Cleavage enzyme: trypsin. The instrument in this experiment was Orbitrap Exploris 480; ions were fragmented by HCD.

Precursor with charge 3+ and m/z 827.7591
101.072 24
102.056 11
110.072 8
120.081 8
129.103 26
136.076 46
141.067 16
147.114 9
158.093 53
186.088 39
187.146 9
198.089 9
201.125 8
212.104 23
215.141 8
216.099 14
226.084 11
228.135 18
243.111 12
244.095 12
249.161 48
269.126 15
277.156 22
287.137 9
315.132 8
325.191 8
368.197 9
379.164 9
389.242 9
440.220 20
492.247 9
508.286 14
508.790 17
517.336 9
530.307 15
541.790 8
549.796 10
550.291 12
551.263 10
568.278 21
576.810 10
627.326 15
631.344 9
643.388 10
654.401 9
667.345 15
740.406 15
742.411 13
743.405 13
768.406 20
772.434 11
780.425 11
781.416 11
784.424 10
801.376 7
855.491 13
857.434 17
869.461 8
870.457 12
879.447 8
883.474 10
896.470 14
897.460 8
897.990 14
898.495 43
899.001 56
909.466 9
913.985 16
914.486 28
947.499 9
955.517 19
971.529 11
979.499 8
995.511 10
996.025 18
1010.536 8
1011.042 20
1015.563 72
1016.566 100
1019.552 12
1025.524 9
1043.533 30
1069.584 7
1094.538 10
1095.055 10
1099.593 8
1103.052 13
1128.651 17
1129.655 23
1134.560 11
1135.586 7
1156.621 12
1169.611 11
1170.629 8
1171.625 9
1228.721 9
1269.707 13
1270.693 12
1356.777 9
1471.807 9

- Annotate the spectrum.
  y1 +K	147.114
y5	631.344
y7 +QH	896.470
y8 +F	1043.533
y9 +I	1156.621
y10 +L	1269.707
y12++ +TD	743.405
y14++ +NN	857.434
y15++ +L	913.985
y16++ +Y	995.511
y18++ +NT	1103.052
b2 +LY	277.156
b4 +NT	492.247
b6 +YL	768.406
y1-H2O	129.103
y7-NH3	879.447
y7-NH3++	440.220
y8-H2O	1025.524
y18-NH3++	1094.538
b18-H2O++	1095.055
a2	249.161
a6	740.406
internal YNT	379.164
imm Q	101.072
imm H	110.072
imm F	120.081
imm Y	136.076
y15++ iso1	914.486

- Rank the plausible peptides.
  - LYNTYLNNTDLIFQHDLQQK | 0.99
Likely also present: NATVDKLLNEAVQNPNLDQVIPTYHKIEK, 4+, precursor 826.95. Ions: b2 186.088, b3 287.137, y3 389.242, y4 517.336, y5 654.401, b7 742.411, y8 1015.563, y9 1128.651